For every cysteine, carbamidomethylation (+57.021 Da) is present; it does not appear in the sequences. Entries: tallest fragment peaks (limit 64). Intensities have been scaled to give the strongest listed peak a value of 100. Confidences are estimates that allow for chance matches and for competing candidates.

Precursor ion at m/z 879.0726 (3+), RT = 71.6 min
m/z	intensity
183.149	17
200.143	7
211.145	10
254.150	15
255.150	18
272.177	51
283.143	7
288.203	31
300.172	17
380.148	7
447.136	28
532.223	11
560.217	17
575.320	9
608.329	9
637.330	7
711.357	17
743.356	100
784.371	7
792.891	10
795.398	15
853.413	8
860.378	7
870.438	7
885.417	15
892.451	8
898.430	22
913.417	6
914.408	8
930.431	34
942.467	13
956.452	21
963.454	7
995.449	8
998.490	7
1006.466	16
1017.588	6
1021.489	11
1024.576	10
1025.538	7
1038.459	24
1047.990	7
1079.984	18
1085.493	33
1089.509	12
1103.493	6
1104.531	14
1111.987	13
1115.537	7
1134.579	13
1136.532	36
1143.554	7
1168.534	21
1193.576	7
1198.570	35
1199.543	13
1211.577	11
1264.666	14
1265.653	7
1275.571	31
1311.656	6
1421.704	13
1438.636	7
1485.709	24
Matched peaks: y4 (608.329), y11 (1485.709), y11^2+ (743.356), y14^2+ (930.431), y16^2+ (1038.459), y17^2+ (1111.987), y18^2+ (1168.534), b2 (300.172), y11-CH4SO (1421.704), y11-CH4SO^2+ (711.357), y14-CH4SO^2+ (898.430), y16-CH4SO^2+ (1006.466), y17-CH4SO^2+ (1079.984), y18-CH4SO^2+ (1136.532), a2 (272.177)
Top hit: WILM[+15.9949]SEPNYM[+15.9949]STWQLDNYRR (90%)
Precursor error: -1.3 ppm
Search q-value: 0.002
Species: Ectocarpus siliculosus
Precursor neutral mass: 2634.196 Da
Order not shown by the fragments: W1-I2, S5-E6, P7-Y9, M10-D16, N17-R20
Likely also present: ATVPLGEM[+15.9949]FGYATDLR, charge 2, m/z 878.93; its peaks: y2 (288.203), y5 (575.320), y7 (795.398), y8 (942.467), y9 (1089.509), y11 (1275.571)

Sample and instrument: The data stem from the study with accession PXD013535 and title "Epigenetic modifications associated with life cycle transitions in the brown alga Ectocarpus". The sample originates from Ectocarpus siliculosus. Experimental condition: strain: Ec32; material: histones from isolated nuclei; extract: acid-extracted histones, SDS-PAGE gel band, protease digest. Digestion protease: trypsin. Spectra were acquired by HCD fragmentation; the instrument was Q Exactive HF-X.